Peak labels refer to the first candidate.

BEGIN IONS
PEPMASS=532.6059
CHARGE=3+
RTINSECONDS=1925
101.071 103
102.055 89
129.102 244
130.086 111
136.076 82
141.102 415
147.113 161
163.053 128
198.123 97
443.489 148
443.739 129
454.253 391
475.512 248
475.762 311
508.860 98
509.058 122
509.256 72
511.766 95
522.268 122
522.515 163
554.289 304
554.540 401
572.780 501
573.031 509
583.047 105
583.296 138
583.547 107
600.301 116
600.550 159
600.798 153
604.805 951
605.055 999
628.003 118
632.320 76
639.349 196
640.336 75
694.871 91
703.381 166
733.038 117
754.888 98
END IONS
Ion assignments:
imm Q	101.071
imm E	102.055
y1-18	129.102
y1-17	130.086
y1	147.113
a2	163.053
b10-18^2+	572.780
b11^2+	632.320
y11^2+	639.349
y12-17^2+	694.871
y12^2+	703.381
y13^2+	754.888
Top candidate: SCQFVAVRRDTGEK - highly likely
Mods: none; Molecular formula: C66H110N22O22S; Precursor error: +4.6 ppm; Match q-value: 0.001; Protein match: Bifunctional glutamate/proline--tRNA ligase (Eprs1, Q8CGC7); Position in protein: 1376-1389; Taxon: Mus musculus; Order taken from the database: F4-T11, G12-E13

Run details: Sampled organism(s): Mus musculus. The proteins had been digested by trypsin. Recorded with HCD fragmentation (instrument: Q Exactive HF).